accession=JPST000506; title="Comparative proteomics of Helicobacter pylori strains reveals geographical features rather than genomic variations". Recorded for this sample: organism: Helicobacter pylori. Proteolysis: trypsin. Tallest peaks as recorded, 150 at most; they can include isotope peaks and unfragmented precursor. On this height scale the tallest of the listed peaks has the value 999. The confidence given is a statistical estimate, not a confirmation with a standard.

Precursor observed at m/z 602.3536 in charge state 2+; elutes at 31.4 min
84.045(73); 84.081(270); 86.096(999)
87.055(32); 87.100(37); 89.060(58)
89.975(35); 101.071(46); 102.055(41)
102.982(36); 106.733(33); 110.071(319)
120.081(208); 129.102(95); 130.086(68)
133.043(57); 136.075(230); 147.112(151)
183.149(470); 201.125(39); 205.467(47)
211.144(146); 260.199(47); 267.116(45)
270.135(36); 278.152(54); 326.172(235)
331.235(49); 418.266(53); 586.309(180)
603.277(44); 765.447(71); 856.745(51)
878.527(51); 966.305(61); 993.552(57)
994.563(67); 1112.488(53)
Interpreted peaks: y1 +K (147.112); y2 +I (260.199); y3 +A (331.235); y4 +S (418.266); y7 +YAL (765.447); y8 +L (878.527); y9 +D (993.552); b2 +PL (211.144); b3 +D (326.172); y1-H2O (129.102); y1-NH3 (130.086); a2 (183.149); int(LS) (201.125); Imm-K-NH3 (84.081); Imm-L/I (86.096); Imm-Y (136.075); Imm-L/I M+1 (87.100); y9 M+1 (994.563)
Suggested sequence: PLDLYALSAIK
Est. probability: 99%
Monoisotopic mass: 1202.6911 Da; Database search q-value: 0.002; Protein: 1-deoxy-D-xylulose 5-phosphate reductoisomerase (dxr, P56139); Position in protein: 268-278; Species: Helicobacter pylori; Measured neutral mass: 1202.693 Da; Order not shown by the fragments: P1-L2, Y5-L7